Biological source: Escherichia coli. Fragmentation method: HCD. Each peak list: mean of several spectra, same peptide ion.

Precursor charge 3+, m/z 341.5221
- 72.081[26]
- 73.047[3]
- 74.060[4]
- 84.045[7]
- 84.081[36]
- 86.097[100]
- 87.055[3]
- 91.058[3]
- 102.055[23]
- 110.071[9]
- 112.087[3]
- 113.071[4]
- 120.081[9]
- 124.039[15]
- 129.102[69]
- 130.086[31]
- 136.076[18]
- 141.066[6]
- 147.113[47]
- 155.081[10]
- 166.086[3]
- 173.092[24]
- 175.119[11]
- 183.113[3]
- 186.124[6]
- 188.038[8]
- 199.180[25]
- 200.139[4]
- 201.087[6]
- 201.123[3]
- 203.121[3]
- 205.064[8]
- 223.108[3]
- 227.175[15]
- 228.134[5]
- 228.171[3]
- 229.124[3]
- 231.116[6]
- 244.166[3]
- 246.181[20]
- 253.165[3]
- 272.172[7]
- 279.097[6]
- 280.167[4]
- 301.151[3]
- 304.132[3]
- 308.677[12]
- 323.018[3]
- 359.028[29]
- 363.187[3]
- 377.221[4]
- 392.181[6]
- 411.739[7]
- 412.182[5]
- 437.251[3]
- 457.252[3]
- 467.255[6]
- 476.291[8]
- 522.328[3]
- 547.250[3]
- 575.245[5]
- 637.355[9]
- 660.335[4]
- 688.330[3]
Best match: AEGKDYIVK (99%)
Modifications: none
Elemental formula: C46H75N11O15
Theoretical neutral mass: 1021.5444 Da
Source protein: Ribosome-binding ATPase YchF (ychF, P0ABU2)
Protein positions: 344-352
Stretches of unproven order: A1-E2, G3-K4, Y6-I7
Ions assigned:
147.113: y1+
74.060: y1++
246.181: y2+
522.328: y4+
637.355: y5+
411.739: y7++
201.087: b2+
129.102: y1-H2O+
130.086: y1-NH3+
228.171: y2-H2O+
467.255: y8-H2O++
173.092: a2+
186.124: internal GK
279.097: internal DY
301.151: internal GKD
392.181: internal DYI
72.081: immonium V
84.045: immonium E-H2O
84.081: immonium K-NH3
86.097: immonium L/I
102.055: immonium E
136.076: immonium Y